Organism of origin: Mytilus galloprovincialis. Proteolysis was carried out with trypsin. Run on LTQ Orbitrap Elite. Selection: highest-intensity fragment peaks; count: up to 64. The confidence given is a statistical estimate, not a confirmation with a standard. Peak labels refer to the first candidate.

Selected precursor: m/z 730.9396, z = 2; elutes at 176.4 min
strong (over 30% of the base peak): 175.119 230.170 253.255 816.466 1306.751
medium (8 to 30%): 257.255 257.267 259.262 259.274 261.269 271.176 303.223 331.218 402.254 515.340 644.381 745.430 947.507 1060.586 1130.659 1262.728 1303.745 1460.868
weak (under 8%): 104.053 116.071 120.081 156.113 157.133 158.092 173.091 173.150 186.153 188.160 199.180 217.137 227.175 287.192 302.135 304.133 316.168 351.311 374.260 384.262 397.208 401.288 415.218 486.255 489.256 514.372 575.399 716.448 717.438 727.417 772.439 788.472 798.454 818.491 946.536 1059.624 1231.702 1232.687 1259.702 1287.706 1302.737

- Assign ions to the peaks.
  175.119: y1 +R | 401.288: y3 +LL | 514.372: y4 +L | 716.448: y6 +AM | 946.536: y8 +ET | 1059.624: y9 +L | 1130.659: y10 +A | 331.218: b1 +[TMT6plex]-T | 402.254: b2 +A | 515.340: b3 +L | 644.381: b4 +E | 745.430: b5 +T | 816.466: b6 +A | 947.507: b7 +M | 1060.586: b8 +L | 158.092: y1-NH3 | 271.176: y2-NH3 | 384.262: y3-NH3 | 727.417: b5-H2O | 798.454: b6-H2O | 303.223: a1 | 374.260: a2 | 717.438: a5 | 788.472: a6 | 1460.868: precursor | 302.135: int ETA | 304.133: int TAM | 316.168: int AML | 415.218: int ALET | 104.053: Imm-M | 230.170: whole tag

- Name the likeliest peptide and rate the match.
  [TMT6plex]-TALETAMLLLR
ID confidence: 0.99
Not ruled out: none in contention

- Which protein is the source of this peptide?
  T-complex protein 1 subunit gamma (MGAL_10B045518, A0A8B6E7D7), residues 498 to 508.

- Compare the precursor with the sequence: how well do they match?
  We calculate m/z 730.9390, so the error is +0.8 ppm.

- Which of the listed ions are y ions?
  y1, y3, y4, y6, y8, y9 and y10.

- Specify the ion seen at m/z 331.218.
  The ion b1 gives the peak at m/z 331.218; it corresponds to the first residue (T), charge 1+.